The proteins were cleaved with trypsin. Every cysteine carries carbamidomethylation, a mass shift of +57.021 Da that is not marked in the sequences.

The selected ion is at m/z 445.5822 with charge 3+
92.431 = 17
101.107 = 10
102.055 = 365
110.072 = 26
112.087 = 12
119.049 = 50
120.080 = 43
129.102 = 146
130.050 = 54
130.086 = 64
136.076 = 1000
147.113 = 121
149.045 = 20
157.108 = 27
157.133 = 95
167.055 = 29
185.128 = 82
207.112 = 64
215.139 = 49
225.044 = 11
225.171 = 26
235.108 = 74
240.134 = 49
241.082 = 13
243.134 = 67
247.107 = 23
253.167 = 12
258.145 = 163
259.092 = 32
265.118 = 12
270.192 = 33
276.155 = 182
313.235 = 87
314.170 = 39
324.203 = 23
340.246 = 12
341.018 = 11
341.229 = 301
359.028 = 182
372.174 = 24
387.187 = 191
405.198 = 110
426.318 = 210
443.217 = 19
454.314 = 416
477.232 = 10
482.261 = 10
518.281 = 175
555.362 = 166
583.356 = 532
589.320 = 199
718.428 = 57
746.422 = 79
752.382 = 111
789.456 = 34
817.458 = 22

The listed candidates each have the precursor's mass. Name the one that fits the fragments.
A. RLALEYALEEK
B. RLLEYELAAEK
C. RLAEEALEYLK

Candidate A.

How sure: 0.99
Labelled peaks: imm K at 101.107; imm E at 102.055; imm R-NH3 at 112.087; y(1)-H2O at 129.102; y(1)-NH3 at 130.086; imm Y at 136.076; y(1) at 147.113; LA-CO internal at 157.133; LA internal at 185.128; YA-CO internal at 207.112; LE-CO internal at 215.139; YA internal at 235.108; EE-H2O internal at 241.082; LE internal at 243.134; b(2)-NH3 at 253.167; y(2)-H2O at 258.145; EE internal at 259.092; b(2) at 270.192; y(2) at 276.155; a(3) at 313.235; ALE internal at 314.170; b(3)-NH3 at 324.203; b(3) at 341.229; LEE internal at 372.174; y(3)-H2O at 387.187; y(3) at 405.198; a(4) at 426.318; ALEE internal at 443.217; b(4) at 454.314; ALEY internal at 477.232; y(4) at 518.281; a(5) at 555.362; b(5) at 583.356; y(5) at 589.320; a(6) at 718.428; b(6) at 746.422; y(6) at 752.382; a(7) at 789.456; b(7) at 817.458